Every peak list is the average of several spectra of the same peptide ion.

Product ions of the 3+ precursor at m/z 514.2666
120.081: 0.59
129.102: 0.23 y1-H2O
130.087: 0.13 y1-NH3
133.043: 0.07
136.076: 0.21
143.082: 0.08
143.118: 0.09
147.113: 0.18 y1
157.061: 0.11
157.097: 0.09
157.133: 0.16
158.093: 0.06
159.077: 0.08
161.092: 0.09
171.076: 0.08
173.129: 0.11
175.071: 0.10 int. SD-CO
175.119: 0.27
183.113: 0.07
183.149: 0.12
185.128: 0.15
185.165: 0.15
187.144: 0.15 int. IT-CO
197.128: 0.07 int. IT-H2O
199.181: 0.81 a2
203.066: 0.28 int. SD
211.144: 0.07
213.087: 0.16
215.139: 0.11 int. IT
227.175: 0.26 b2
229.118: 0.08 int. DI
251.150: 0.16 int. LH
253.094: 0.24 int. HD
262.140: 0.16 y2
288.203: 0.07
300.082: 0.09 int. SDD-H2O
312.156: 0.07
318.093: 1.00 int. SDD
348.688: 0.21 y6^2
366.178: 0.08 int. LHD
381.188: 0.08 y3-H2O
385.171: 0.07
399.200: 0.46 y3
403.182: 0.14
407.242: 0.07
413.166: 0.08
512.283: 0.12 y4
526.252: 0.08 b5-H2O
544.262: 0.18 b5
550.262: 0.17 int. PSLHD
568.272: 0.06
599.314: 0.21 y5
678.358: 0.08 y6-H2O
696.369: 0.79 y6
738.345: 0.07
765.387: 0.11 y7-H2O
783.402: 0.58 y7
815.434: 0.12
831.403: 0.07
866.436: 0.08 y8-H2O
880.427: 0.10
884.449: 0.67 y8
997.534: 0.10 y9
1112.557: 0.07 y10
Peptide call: ILSDDITSPSLHDK
Confidence in the match: high
Other candidates: none
Modified residues: none
Bond coverage: 11 of 13
Order taken from the database: S3-D4

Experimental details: The biological source of the sample is Escherichia coli. Fragmentation | HCD.